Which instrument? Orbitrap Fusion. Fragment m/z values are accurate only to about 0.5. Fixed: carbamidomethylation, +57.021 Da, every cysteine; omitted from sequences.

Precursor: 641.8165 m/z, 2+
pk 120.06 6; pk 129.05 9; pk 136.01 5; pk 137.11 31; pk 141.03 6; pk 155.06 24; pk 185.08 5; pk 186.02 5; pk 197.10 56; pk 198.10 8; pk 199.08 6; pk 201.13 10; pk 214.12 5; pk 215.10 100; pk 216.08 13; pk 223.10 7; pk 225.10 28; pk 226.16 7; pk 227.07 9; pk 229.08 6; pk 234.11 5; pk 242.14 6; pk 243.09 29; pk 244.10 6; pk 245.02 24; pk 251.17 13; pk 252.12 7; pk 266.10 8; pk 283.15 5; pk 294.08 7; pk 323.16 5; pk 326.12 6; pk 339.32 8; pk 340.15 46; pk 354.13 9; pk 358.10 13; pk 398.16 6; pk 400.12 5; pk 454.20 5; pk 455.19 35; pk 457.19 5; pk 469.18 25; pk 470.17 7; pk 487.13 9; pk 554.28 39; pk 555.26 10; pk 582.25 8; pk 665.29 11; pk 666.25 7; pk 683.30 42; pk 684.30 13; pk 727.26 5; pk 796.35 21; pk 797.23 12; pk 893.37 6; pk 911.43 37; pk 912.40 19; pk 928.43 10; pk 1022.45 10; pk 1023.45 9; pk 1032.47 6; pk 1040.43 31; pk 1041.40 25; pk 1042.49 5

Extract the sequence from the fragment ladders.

Precursor neutral mass is 1281.618 Da (m/z 641.8165, charge state 2+).

y ions read from the C-terminal end; the starting point is water plus a proton (19.018):
y(n) 155.06: +136.04 = a stretch that the mass alone does not identify
y(n) 283.15: +128.09 = K/Q
y(n) 340.15: +57.00 = G
y(n) 455.19: +115.04 = D
y(n) 554.28: +99.09 = V
y(n) 683.30: +129.02 = E
y(n) 796.35: +113.05 = L/I
y(n) 911.43: +115.08 = D
y(n) 1040.43: +129.00 = E
Last y ion to MH+: 242.20 = a gap consistent with E + L/I, or K/Q + N

b ladder, starting at 1.007 for a proton, read from the N-terminus:
b2 243.09: +242.08 = a gap consistent with E + L/I, or K/Q + N
b4 487.13: +244.04 = a gap consistent with D + E, or F + P, or L/I + M, or M(+15.99) + P

So far the sequence reads (242.08 Da)EDLEVDG(K/Q)(136.04 Da), with masses in place of the unread parts. Read L as L or I.

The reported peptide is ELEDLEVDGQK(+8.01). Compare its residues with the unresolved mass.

242.08 = EL (calculated 242.127)
136.04 = K(+8.01) (calculated 136.109)
Total: 1281.618 Da calculated, 1281.618 Da from the precursor.

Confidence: 99%
Fragment annotation:
137.11 y1-H2O
155.06 y1
215.10 a2
225.10 b2-H2O
243.09 b2
266.10 y2-NH3
283.15 y2
323.16 y3-NH3
340.15 y3
354.13 b3-H2O
455.19 y4
469.18 b4-H2O
487.13 b4
554.28 y5
555.26 y5 M+1
582.25 b5-H2O
665.29 y6-H2O
683.30 y6
684.30 y6 M+1
796.35 y7
797.23 y7 M+1
893.37 y8-H2O
911.43 y8
912.40 y8 M+1
1022.45 y9-H2O
1040.43 y9
1041.40 y9 M+1